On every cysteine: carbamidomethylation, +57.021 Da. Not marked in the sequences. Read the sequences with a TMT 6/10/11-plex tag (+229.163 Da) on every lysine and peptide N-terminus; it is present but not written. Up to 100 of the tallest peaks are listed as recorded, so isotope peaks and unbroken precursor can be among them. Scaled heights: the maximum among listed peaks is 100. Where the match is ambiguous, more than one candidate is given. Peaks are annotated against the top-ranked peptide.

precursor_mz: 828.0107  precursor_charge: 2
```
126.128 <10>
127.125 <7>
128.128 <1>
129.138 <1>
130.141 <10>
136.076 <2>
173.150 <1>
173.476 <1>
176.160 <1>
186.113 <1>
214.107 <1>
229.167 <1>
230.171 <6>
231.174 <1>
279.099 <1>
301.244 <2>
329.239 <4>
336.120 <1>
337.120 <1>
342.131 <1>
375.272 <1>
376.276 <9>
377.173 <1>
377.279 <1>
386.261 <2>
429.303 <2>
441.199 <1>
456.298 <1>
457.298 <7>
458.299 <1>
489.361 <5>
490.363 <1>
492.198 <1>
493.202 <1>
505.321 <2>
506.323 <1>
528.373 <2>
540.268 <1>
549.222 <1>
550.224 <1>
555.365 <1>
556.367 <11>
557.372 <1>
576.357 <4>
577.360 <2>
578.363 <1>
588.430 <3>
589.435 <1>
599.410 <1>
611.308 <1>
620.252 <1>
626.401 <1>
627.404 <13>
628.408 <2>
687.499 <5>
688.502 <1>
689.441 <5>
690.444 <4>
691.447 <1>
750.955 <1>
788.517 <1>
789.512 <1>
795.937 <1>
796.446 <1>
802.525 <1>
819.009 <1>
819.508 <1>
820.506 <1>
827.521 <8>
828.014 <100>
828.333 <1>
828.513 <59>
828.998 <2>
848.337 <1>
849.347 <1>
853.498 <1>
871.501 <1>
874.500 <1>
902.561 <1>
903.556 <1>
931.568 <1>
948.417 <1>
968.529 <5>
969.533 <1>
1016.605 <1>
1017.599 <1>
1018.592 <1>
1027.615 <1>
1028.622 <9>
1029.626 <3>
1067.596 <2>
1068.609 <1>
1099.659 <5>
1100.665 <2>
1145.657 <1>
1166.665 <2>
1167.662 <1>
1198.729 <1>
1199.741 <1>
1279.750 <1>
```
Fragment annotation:
parent^2+	828.01
parent^2+ M+1	828.51
b5	627.40
b4	556.37
tag reporter	126.13
tag reporter	130.14
y7	1028.62
y1	376.28
tag reporter	127.13
b3	457.30
whole tag	230.17
y4	687.50
y2	489.36
y8	1099.66
b8	968.53
b1	329.24
y3	588.43
y7 M+1	1029.63
a1	301.24
b5 M+1	628.41
a4	528.37
b2	386.26
b10	1166.67
b9	1067.60
y8 M+1	1100.67
a3	429.30
parent-18^2+	819.01
b4 M+1	557.37
y5	802.53
b8 M+1	969.53
y1 M+1	377.28
internal PED	342.13
y9	1198.73
y4 M+1	688.50
a5	599.41
b7	853.50
b10 M+1	1167.66
parent-18^2+ M+1	819.51
b3 M+1	458.30
internal PEDVV	540.27
internal PEDV	441.20
y2 M+1	490.36
y9 M+1	1199.74
b11	1279.75
tag reporter	129.14
y3 M+1	589.44
tag reporter	128.13
y6	931.57
whole tag M+1	231.17
Candidate: VGAVAPEDVVIK, probability 0.99
Modified residues: only the fixed ones
Elemental formula: C70[13C]8H133N15[15N]2O21
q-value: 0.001
Protein: 60S acidic ribosomal protein P0 (CHLRE_12g520500v5, A8J5Z0)
Location: 121-132
Neutral mass: 1654.007 Da

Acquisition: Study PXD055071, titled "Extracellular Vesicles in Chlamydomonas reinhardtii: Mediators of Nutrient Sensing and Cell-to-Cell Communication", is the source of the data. Taxon: Chlamydomonas reinhardtii. Conditions of this sample: material: extracellular vesicles from culture medium. Enzyme: trypsin. The spectra come from Orbitrap Fusion, and fragmentation was by HCD.